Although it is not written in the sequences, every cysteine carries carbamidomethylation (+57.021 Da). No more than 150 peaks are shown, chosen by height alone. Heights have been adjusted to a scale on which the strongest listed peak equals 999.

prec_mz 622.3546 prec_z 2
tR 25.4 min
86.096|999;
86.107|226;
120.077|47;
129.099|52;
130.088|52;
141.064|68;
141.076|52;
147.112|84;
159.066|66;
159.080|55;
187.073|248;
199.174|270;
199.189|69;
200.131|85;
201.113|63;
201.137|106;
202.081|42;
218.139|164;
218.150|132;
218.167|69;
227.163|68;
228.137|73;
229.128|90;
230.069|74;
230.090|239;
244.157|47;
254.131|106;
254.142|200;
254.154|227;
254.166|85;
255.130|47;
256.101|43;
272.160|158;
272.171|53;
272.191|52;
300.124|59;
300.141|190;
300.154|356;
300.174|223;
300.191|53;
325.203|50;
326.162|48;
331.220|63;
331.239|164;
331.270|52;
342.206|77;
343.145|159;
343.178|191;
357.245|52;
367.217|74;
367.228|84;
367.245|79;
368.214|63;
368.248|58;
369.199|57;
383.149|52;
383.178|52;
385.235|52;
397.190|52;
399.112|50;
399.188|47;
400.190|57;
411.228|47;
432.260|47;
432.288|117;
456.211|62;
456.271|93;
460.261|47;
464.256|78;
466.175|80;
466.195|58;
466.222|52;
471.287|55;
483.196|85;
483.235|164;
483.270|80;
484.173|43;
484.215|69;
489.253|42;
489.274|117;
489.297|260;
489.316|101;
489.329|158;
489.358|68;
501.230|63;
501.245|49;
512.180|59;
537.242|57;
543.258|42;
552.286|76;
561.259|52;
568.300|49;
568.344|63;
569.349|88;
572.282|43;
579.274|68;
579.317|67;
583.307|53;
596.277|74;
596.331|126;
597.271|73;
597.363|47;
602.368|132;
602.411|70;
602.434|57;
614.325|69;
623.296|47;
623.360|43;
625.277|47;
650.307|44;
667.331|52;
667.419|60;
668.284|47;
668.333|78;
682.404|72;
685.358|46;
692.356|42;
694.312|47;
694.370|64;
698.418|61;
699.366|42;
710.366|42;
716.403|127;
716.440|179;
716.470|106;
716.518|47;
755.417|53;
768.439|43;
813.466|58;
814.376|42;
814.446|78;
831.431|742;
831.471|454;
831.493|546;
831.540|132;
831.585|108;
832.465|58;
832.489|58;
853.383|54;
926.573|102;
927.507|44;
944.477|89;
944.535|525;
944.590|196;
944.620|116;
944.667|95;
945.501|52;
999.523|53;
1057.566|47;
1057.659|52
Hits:
* EVARLWGERK: very strong, 98%
Modifications: none; Elemental formula: C55H90N18O15; Theoretical neutral mass: 1242.6833 Da; Error: +9.1 ppm; Explained intensity: 18%; Cleavages seen: 5 of 9; Measured neutral mass: 1242.695 Da
Fragment annotation:
86.096: immonium L/I
129.099: y1-H2O
130.088: y1-NH3
147.112: y1
272.160: a3
300.154: b3
369.199: b6-H2O++
432.260: y3
456.271: internal RLW
464.256: y7-NH3++
489.274: y4
569.349: b5
755.417: b6
927.507: y7-NH3
944.535: y7

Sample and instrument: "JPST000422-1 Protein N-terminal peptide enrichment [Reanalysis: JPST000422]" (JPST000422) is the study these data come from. Sample details: run type: fraction series; organism: Homo sapiens; strain: HEK293T; material: cells; extract: TrypN digest, SCX salt gradient fractionation; fraction: SCX fraction 17. For digestion, trypsin was used. Source instrument: Orbitrap Fusion Lumos.